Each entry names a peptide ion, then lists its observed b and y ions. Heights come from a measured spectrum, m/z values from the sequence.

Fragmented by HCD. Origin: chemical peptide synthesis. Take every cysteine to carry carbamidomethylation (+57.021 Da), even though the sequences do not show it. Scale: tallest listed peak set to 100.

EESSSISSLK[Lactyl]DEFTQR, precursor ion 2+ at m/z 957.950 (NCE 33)
175.119/100 "y1"
259.092/15 "b2"
404.225/23 "y3"
551.294/11 "y4"
680.336/23 "y5"
795.363/22 "y6"
995.479/21 "y7"
1108.563/14 "y8"
1195.595/29 "y9"
1282.627/47 "y10"

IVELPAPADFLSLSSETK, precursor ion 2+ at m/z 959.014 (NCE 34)
147.113/7 "y1"
213.160/92 "b2"
248.160/6 "y2"
342.202/100 "b3"
455.286/7 "b4"
464.235/5 "y4"
551.267/11 "y5"
647.830/17 "y12(2+)"
664.351/8 "y6"
731.875/2 "y14(2+)"
751.383/26 "y7"
788.417/2 "y15(2+)"
864.467/14 "y8"
1011.536/12 "y9"
1126.563/13 "y10"
1197.600/9 "y11"
1294.652/49 "y12"
1365.690/10 "y13"
1462.742/66 "y14"

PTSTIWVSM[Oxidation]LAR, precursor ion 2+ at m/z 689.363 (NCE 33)
175.119/69 "y1"
199.108/59 "b2"
286.140/23 "b3"
387.187/52 "b4"
593.308/43 "y5"
686.351/10 "b6"
692.376/48 "y6"
878.455/100 "y7"
991.539/29 "y8"
1092.587/12 "y9"
1179.619/49 "y10"
1280.667/24 "y11"

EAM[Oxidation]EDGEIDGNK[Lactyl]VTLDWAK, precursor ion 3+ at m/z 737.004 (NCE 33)
147.113/31 "y1"
201.087/6 "b2"
218.150/24 "y2"
348.122/9 "b3"
404.229/32 "y3"
519.256/32 "y4"
632.340/25 "y5"
649.213/8 "b6"
733.388/100 "y6"
778.256/17 "b7"
832.456/81 "y7"
891.340/6 "b8"
1032.572/12 "y8"
1177.431/6 "b11"
1318.664/12 "y11"

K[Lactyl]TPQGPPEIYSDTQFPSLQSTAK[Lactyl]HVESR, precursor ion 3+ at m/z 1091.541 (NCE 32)
175.119/13 "y1"
262.151/26 "y2"
302.171/78 "b2"
314.164/6 "y5(2+)"
341.182/2 "b6(2+)"
391.194/20 "y3"
399.224/4 "b3"
449.741/5 "y7(2+)"
490.262/18 "y4"
527.282/14 "b4"
543.781/9 "y9(2+)"
584.304/28 "b5"
607.810/4 "y10(2+)"
627.321/43 "y5"
664.352/9 "y11(2+)"
681.357/2 "b6"
743.857/3 "b13(2+)"
756.394/70 "y13(2+)"
807.886/2 "b14(2+)"
827.437/12 "y6"
829.928/21 "y14(2+)"
881.420/1 "b15(2+)"
893.958/1 "y15(2+)"
898.474/19 "y7"
907.452/3 "b8"
944.482/11 "y16(2+)"
999.522/8 "y8"
1001.995/4 "y17(2+)"
1020.536/8 "b9"
1045.511/16 "y18(2+)"
1086.554/39 "y9"
1127.043/12 "y19(2+)"
1183.585/8 "y20(2+)"
1183.599/8 "b10"
1214.612/16 "y10"
1296.632/19 "y22(2+)"
1327.696/7 "y11"
1345.159/70 "y23(2+)"
1373.670/76 "y24(2+)"
1414.729/10 "y12"
1437.699/1 "y25(2+)"
1486.225/66 "y26(2+)"
1486.706/100 "b13"
1511.781/57 "y13"
1536.749/2 "y27(2+)"
1614.765/1 "b14"
1658.850/8 "y14"
1761.833/4 "b15"
1887.956/9 "y16"

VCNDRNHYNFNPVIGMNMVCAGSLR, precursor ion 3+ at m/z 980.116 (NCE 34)
175.119/67 "y1"
288.203/33 "y2"
530.225/28 "b8(2+)"
587.246/60 "b9(2+)"
663.324/21 "y6"
717.802/93 "b11(2+)"
762.393/22 "y7"
766.328/52 "b12(2+)"
815.863/23 "b13(2+)"
896.379/29 "b7"
1007.476/30 "y9"
1059.443/27 "b8"
1138.511/35 "b19(2+)"
1138.517/35 "y10"
1195.538/100 "y11"
1308.622/66 "y12"
1434.597/21 "b11"
1504.743/51 "y14"

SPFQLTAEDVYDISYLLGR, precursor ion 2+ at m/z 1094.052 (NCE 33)
175.119/35 "y1"
185.092/47 "b2"
232.140/21 "y2"
332.160/41 "b3"
345.224/18 "y3"
458.309/16 "y4"
460.219/68 "b4"
573.303/14 "b5"
621.372/12 "y5"
674.351/5 "b6"
708.404/34 "y6"
745.388/3 "b7"
821.488/100 "y7"
936.515/25 "y8"
989.457/3 "b9"
1099.578/44 "y9"
1198.647/54 "y10"
1313.674/42 "y11"
1442.716/44 "y12"
1513.753/63 "y13"
1614.801/94 "y14"
1727.885/34 "y15"
1855.944/3 "y16"

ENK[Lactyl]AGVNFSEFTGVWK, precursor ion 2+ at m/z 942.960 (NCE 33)
147.113/20 "y1"
244.093/8 "b2"
333.192/88 "y2"
432.261/9 "y3"
444.209/100 "b3"
489.282/43 "y4"
572.267/6 "b5"
590.330/40 "y5"
737.398/43 "y6"
866.441/20 "y7"
953.473/42 "y8"
1100.541/24 "y9"
1214.584/59 "y10"
1295.590/7 "b11"
1313.652/9 "y11"
1370.674/52 "y12"
1441.711/30 "y13"

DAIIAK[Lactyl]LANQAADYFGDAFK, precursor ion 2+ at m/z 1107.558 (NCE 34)
147.113/98 "y1"
187.071/31 "b2"
294.181/47 "y2"
300.155/100 "b3"
365.218/37 "y3"
413.239/40 "b4"
484.277/32 "b5"
537.267/29 "y5"
847.398/36 "y7"
1033.463/26 "y9"
1417.638/21 "y13"